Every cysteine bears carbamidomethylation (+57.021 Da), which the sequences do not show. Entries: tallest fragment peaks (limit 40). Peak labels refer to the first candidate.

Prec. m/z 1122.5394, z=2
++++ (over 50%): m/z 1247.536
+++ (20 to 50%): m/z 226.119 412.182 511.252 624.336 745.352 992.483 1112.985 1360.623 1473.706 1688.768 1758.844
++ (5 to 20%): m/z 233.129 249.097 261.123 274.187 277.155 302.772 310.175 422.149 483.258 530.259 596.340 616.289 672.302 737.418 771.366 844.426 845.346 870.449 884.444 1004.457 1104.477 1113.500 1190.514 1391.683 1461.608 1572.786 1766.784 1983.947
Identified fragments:
- 1247.536: y11
- 412.182: PQGE internal
- 1360.623: y12
- 226.119: PQ internal
- 1473.706: y13
- 992.483: y18++
- 624.336: PQGEVL internal
- 745.352: y6
- 511.252: PQGEV internal
- 1758.844: y16
- 530.259: y4
- 1572.786: y14
- 233.129: a2
- 1190.514: y10
- 261.123: b2
- 1004.457: y8
- 310.175: y2
- 884.444: b8
- 672.302: b6
- 771.366: b7
- 1983.947: y18
- 844.426: y7
Peptide matches: {"PYPQGEVLIGGECVSQGYYK": "99%"}
PTMs: only the fixed ones
Elemental formula: C101H150N24O32S
Theoretical neutral mass: 2243.0569 Da
Intensity explained: 72%
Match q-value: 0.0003

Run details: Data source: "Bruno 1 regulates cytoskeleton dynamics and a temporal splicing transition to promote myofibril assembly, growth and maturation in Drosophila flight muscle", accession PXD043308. Sampled organism(s): Drosophila melanogaster. Sample details: material: flight muscle. The enzyme used for digestion was trypsin. Fragment spectra were generated by HCD and measured on Q Exactive HF.